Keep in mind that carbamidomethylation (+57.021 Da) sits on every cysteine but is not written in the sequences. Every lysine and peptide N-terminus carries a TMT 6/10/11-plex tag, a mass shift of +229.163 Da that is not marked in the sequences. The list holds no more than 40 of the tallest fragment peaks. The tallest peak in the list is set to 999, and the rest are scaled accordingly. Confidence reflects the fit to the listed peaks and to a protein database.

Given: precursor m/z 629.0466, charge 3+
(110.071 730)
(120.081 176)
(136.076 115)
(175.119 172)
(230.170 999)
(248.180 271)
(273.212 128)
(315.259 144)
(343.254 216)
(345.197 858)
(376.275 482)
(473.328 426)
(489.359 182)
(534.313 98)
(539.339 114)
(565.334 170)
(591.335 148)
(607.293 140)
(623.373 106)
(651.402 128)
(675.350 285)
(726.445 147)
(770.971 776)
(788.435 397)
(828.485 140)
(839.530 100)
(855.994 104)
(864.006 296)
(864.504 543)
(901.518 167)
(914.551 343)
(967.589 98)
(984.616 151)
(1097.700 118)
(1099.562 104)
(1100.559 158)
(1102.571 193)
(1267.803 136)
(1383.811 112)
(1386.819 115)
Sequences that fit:
  N[+0.9840]SSVGLIQLNRPK, probability 99%
Modifications: deamidation on N1
Calculated monoisotopic mass: 1884.1198 Da
Precursor mass error: -1.0 ppm
Bond coverage: 7 of 12
Measured neutral mass: 1884.118 Da
Peak annotations:
- tag ion, 230.170
- b1, 345.197
- y1, 376.275
- y2, 473.328
- precursor-17^3, 623.373
- b5, 675.350
- y4-17, 726.445
- y12^2, 770.971
- b6, 788.435
- y5-17, 839.530
- b7, 901.518
- y6-17, 967.589
- y6, 984.616
- y7, 1097.700
- y9, 1267.803

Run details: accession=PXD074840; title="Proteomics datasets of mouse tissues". organism=Mus musculus. The sample was digested using trypsin. Which instrument and fragmentation? Orbitrap Exploris 240 and HCD.